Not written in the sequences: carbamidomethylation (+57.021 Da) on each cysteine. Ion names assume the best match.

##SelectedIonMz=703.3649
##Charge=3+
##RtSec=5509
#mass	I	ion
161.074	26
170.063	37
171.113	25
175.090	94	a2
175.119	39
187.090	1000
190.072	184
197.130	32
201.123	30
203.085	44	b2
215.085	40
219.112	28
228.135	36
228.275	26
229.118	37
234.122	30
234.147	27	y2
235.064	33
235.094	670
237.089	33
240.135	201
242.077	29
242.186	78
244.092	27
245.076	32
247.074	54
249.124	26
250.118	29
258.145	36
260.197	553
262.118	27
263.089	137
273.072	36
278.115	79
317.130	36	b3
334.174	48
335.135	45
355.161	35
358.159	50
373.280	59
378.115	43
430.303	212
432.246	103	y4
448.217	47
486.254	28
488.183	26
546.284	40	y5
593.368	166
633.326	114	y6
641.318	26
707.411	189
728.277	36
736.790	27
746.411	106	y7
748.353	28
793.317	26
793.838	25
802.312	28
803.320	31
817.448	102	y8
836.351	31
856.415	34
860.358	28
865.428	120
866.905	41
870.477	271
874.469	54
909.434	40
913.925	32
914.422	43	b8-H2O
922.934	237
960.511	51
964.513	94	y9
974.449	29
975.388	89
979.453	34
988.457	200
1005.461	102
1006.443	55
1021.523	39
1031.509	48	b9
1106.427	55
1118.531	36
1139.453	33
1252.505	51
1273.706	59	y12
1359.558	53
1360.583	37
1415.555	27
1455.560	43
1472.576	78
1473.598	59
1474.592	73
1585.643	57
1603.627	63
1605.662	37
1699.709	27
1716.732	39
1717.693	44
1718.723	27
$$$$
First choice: MANFNEKPVIFALSNPTSK
P(correct): 90%
Formula: C95H150N24O28S | Matched intensity: 11% | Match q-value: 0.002 | From protein: Malic enzyme (100101182, A0A8R2GBT1) | Position in protein: 470-488

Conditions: The material is from Bombyx mori. Digestion of the proteins employed trypsin. Data were collected with HCD fragmentation on Orbitrap Exploris 480.